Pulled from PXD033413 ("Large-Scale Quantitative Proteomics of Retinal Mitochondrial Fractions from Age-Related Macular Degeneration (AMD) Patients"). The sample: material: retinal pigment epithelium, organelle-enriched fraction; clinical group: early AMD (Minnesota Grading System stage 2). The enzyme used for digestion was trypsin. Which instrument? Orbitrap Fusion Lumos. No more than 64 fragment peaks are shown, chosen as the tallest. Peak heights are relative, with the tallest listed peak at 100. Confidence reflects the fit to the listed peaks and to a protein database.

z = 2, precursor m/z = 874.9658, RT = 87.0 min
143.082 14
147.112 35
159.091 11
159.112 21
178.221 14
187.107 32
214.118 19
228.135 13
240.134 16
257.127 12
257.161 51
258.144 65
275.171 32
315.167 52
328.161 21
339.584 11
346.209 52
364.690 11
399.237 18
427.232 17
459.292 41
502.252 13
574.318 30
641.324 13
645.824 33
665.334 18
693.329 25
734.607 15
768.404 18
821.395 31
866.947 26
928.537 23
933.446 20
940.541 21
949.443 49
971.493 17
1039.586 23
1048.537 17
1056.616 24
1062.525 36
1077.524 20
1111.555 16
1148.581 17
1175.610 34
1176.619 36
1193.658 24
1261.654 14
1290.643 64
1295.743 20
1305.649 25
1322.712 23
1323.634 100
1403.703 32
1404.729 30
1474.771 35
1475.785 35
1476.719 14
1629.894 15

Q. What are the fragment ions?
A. 143.082 -> b2+, 147.112 -> y1+, 214.118 -> b3+, 257.161 -> y2-H2O+, 258.144 -> y2-NH3+, 275.171 -> y2+, 328.161 -> b5+, 346.209 -> y3+, 399.237 -> a6+, 427.232 -> b6+, 459.292 -> y4+, 574.318 -> y5+, 645.824 -> b13++, 665.334 -> a8+, 693.329 -> b8+, 768.404 -> y14++, 821.395 -> b9+, 928.537 -> y8+, 949.443 -> b10+, 1039.586 -> y9-NH3+, 1056.616 -> y9+, 1062.525 -> b11+, 1175.610 -> b12+, 1176.619 -> y10-NH3+, 1193.658 -> y10+, 1290.643 -> b13+, 1322.712 -> y11+, 1403.703 -> b14+, 1404.729 -> y12-NH3+, 1474.771 -> b15+, 1475.785 -> b15+ iso1

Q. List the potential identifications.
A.
1) AAAGGVEHQQLLDLAQK	almost certain

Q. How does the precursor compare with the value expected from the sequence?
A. Calc. m/z 874.9681, error -2.7 ppm.

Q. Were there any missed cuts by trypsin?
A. None were missed.

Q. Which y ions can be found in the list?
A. y1, y2, y3, y4, y5, y8, y9, y10, y11 and y14.

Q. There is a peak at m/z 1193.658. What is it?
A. What appears at m/z 1193.658 is y10+, namely the last 10 residues (HQQLLDLAQK), charge 1+.